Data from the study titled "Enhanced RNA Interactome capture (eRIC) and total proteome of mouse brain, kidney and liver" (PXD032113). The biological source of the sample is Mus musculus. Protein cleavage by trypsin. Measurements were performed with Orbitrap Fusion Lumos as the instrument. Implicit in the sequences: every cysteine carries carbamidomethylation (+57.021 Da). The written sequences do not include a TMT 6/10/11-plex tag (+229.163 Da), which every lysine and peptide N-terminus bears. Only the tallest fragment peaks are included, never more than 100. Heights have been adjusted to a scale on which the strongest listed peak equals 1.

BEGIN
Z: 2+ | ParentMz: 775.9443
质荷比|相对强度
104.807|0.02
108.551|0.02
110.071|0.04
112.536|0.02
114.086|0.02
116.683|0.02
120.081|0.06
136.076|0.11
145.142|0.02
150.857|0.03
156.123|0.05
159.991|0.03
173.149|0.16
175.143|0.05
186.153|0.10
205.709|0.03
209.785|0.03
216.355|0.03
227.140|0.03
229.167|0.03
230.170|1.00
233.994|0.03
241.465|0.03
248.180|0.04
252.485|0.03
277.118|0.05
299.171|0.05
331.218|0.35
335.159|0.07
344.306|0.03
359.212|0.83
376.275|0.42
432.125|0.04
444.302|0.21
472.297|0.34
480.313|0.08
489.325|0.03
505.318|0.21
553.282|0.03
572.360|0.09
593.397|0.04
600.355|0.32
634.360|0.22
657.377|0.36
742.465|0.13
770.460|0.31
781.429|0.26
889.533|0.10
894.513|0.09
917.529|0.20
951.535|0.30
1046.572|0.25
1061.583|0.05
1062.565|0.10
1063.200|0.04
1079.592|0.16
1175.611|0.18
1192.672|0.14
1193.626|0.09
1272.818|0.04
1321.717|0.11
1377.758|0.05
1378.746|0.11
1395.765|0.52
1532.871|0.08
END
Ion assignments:
  376.275 y1
  505.318 y2
  634.360 y3
  781.429 y4
  894.513 y5
  951.535 y6
  1079.592 y7
  1192.672 y8
  359.212 b1
  472.297 b2
  600.355 b3
  657.377 b4
  770.460 b5
  917.529 b6
  1046.572 b7
  1175.611 b8
  1061.583 y7-H2O
  1062.565 y7-NH3
  331.218 a1
  444.302 a2
  572.360 a3
  742.465 a5
  889.533 a6
  277.118 int FE
  299.171 int IQG
  120.081 imm(F)
  230.170 tag ion
Candidates, best first:
  EIQGLFEEK (prob. 0.99)
PTMs: only the fixed ones; Mass error: -1.1 ppm; Share of listed intensity explained: 75%; Backbone bonds with an ion: 8 of 8; From protein: Microtubule-associated protein 2 (Map2, P20357); Location: 530-538; Taxon: Mus musculus; Observed mass: 1549.874 Da; Residues whose order the peaks leave open: none